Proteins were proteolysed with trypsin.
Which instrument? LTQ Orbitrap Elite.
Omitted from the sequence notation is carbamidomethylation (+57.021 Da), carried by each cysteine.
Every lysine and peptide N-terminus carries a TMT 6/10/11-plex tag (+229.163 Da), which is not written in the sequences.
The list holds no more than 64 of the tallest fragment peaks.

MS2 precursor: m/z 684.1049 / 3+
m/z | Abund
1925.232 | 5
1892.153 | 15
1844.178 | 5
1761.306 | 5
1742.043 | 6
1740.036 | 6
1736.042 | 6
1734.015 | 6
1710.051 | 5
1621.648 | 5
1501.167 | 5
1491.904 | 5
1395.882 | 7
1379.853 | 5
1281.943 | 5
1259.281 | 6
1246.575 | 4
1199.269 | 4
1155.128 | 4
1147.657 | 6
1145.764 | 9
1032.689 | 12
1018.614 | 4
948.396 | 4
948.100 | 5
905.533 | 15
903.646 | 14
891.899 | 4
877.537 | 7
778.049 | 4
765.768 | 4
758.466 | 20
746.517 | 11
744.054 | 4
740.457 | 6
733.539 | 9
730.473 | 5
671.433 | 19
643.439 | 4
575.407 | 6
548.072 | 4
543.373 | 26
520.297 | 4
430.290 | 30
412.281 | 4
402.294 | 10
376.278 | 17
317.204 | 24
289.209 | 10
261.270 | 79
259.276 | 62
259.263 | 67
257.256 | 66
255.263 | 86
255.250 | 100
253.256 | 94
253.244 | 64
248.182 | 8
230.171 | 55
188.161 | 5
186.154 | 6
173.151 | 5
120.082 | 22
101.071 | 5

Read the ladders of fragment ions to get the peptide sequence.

The uncharged mass of the precursor at m/z 684.1049 (3+) is 2049.293 Da.

Series: y; read from: C-terminus; start: water plus a proton (19.018):
y1 376.278: +357.260 = K(+229.16)
y2 733.539: +357.261 = K(+229.16)
y4 903.646: +170.107 = a gap that fits A + V, or G + L/I (order open)
y5 1032.689: +129.043 = E
y6 1145.764: +113.075 = L/I
Subtract the last y ion from the whole peptide (MH+): 904.54 = residues left unassigned

The b-ion series, read from the N-terminus, with a start of 1.007 (one proton):
b1 317.204: +316.197 = S with the terminal +229.16
b2 430.290: +113.086 = L/I
b3 543.373: +113.083 = L/I
b4 671.433: +128.060 = Q
b5 758.466: +87.033 = S
b6 905.533: +147.067 = F
b7 1018.614: +113.081 = L/I
b8 1147.657: +129.043 = E

Putting the steps together: SLLQSFLE[170.107]KK. This is not a full sequence. Mass does not tell L from I, so L stands for either.

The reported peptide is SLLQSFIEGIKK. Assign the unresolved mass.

170.107 Da is GI, whose residues add up to 170.106.
The whole peptide comes to 2049.281 Da, against 2049.293 measured.

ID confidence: 0.99
Ions assigned: 101.071 is imm. Q; 120.082 is imm. F; 230.171 is whole tag; 289.209 is a1; 317.204 is b1; 376.278 is y1; 402.294 is a2; 412.281 is b2-H2O; 430.290 is b2; 543.373 is b3; 643.439 is a4; 671.433 is b4; 730.473 is a5; 733.539 is y2; 740.457 is b5-H2O; 758.466 is b5; 877.537 is a6; 903.646 is y4; 905.533 is b6; 1018.614 is b7; 1032.689 is y5; 1145.764 is y6; 1147.657 is b8